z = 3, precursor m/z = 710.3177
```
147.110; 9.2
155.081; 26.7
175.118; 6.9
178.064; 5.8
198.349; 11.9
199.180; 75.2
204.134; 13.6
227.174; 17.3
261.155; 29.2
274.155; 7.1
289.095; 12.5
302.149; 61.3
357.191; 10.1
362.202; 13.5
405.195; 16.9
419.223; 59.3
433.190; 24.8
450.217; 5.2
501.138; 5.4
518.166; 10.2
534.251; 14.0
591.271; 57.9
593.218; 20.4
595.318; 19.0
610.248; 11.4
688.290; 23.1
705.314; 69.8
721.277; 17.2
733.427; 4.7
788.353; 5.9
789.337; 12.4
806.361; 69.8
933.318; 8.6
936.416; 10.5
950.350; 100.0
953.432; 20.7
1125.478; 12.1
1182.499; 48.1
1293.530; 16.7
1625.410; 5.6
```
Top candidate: IIPGFMC[Carbamidomethyl]QGGDFTNGDGTGGK
Match confidence: confident, 99%
Intensity explained: 75%
Protein: Peptidyl-prolyl cis-trans isomerase (Q26565)
Location: 54-74
Neutral mass: 2127.931 Da
Stretches of unproven order: P3-Q8, G10-D11
Peaks accounted for:
147.11 y1
155.08 PG internal
199.18 a2
204.13 y2
227.17 b2
261.16 y3
289.10 C[Carbamidomethyl]Q internal
302.15 PGF internal
362.20 y4
419.22 y5
433.19 PGFM internal
534.25 y6
591.27 y7
593.22 PGFMC[Carbamidomethyl] internal
688.29 y8-NH3
705.31 y8
721.28 PGFMC[Carbamidomethyl]Q internal
788.35 y9-H2O
789.34 y9-NH3
806.36 y9
953.43 y10
1125.48 y12
1182.50 y13
1293.53 y14-NH3

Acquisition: Species of origin: Schistosoma mansoni. Sample conditions: material: esophageal fragment of adult worm; time: adult, 45 days after mouse infection. The peptides result from digestion with trypsin. MS/MS acquired on Q Exactive HF.